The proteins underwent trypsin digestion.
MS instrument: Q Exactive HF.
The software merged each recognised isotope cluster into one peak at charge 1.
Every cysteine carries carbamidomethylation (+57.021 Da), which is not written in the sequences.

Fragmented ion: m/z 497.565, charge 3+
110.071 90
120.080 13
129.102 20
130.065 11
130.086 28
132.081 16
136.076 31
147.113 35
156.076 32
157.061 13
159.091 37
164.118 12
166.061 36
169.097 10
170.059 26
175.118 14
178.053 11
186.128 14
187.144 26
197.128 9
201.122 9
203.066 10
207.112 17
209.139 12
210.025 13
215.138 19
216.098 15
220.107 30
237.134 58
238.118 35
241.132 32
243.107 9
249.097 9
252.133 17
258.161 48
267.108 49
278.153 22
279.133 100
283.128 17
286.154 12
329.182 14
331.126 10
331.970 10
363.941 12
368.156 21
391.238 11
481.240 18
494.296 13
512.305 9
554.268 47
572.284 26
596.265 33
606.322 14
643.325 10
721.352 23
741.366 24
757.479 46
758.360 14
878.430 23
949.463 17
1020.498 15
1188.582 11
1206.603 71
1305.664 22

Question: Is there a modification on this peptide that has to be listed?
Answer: Negative.

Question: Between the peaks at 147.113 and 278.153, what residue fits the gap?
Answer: Subtraction gives 131.040, which matches the residue mass of methionine (M) (131.040).

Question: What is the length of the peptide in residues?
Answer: Residue count: 13.

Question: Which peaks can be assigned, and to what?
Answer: 110.07 (immonium H) | 129.10 (y1-H2O) | 130.09 (y1-NH3) | 147.11 (y1) | 249.10 (b2-H2O) | 267.11 (b2) | 278.15 (y2) | 329.18 (int(SQI)) | 331.13 (int(DSQ)) | 368.16 (b3) | 391.24 (y3) | 481.24 (b4) | 596.27 (b5) | 606.32 (y5) | 721.35 (y6)

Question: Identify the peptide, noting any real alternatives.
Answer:
1. HETLDSSDSQIMK, 0.99

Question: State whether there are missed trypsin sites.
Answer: The peptide contains none.